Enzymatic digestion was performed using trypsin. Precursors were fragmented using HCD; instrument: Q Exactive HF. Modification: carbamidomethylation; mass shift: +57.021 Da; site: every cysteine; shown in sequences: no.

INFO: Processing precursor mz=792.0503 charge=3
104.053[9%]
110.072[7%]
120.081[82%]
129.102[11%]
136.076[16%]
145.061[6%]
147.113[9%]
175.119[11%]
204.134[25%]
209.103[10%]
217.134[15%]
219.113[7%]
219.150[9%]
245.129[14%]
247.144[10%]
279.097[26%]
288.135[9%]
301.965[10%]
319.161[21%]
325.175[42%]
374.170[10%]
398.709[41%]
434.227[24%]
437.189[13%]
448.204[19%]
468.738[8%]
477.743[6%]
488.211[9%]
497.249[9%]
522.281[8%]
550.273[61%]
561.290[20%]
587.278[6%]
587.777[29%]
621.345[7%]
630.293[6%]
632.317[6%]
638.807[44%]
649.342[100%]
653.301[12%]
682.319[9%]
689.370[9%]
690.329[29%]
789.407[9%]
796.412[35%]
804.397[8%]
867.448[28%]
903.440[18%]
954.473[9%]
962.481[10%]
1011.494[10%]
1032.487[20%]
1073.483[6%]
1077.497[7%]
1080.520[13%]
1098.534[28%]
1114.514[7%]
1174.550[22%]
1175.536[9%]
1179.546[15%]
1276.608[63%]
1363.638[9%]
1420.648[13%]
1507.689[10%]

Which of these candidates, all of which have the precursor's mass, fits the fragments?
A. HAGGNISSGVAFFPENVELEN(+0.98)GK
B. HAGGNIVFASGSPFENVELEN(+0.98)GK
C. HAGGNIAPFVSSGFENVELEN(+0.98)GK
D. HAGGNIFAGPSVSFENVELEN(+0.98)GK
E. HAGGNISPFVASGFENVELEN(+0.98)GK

Best fit: B
Ion matches (b and y): 16 for A, 30 for B, 14 for C, 14 for D and 14 for E.

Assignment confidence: almost certain, 99%
Peak identities:
b7 649.342
Imm-F 120.081
y11 1276.608
b6 550.273
y11++ 638.807
b7++ 325.175
b8++ 398.709
b8 796.412
y6 690.329
b12 1098.534
b9 867.448
y2 204.134
b9++ 434.227
y3 319.161
y9 1032.487
y5 561.290
y4 448.204
y8 903.440
internal-PF-CO 217.134
y10 1179.546
internal-PF 245.129
b12-H2O 1080.520
b5 437.189
y13 1420.648
y1-H2O 129.102
internal-PFE 374.170
b2 209.103
b11 1011.494
internal-VF 247.144
y14 1507.689
y1 147.113
b10 954.473
y7 789.407
b11-H2O++ 497.249
y12 1363.638
internal-PFEN 488.211
y12++ 682.319
internal-VF-CO 219.150
a6 522.281
b10-H2O++ 468.738
b22++ 1114.514
internal-FA 219.113
a7 621.345
b21-NH3++ 1077.497
Imm-H 110.072
internal-SG 145.061
y11-NH3++ 630.293
b10++ 477.743
b7-NH3 632.317